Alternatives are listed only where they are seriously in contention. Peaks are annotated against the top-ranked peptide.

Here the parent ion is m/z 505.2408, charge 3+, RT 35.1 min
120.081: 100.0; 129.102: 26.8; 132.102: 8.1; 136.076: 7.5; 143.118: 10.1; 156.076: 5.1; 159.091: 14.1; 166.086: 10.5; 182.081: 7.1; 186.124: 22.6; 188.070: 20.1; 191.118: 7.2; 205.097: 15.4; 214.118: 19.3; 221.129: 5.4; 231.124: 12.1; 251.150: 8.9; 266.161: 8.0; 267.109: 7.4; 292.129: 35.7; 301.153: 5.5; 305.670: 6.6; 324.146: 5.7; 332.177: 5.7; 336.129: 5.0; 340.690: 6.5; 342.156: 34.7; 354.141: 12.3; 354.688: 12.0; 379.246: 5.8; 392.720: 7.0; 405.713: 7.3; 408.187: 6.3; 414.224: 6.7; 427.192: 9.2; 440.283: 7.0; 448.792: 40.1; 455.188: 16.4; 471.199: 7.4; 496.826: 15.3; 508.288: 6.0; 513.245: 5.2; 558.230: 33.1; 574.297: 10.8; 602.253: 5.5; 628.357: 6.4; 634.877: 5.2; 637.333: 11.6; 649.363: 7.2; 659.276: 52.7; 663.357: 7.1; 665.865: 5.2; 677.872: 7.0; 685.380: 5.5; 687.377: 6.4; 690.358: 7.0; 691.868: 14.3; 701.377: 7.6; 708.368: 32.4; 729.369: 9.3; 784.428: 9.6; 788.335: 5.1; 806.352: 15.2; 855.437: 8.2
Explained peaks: y1 = 205.10 | y2 = 342.16 | y3 = 471.20 | y4 = 558.23 | y5 = 659.28 | y6 = 806.35 | b2 = 266.16 | b3 = 379.25 | b4 = 508.29 | b5 = 637.33 | b6 = 708.37 | b6++ = 354.69 | b7 = 855.44 | y2-H2O = 324.15 | y6-H2O = 788.34 | b6-H2O = 690.36 | int(HL) = 251.15 | int(EH) = 267.11 | int(SEH-H2O) = 336.13 | int(SEH) = 354.14 | int(TSEH) = 455.19 | Imm-F = 120.08 | Imm-W = 159.09
Sequence: KHLEEAFTSEHW - confident, 99%
Modifications: none; Precursor error: +0.5 ppm; Explained intensity: 50%; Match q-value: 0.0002; Species: Homo sapiens; Observed mass: 1512.701 Da; Residues the ladder does not order: K1-H2

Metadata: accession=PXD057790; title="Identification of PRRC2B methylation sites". Organism: Homo sapiens. Recorded for this sample: strain: HEK 293T; extract: chymotrypsin digest. Digestion enzyme: chymotrypsin. Precursors were fragmented using HCD; instrument: Q Exactive.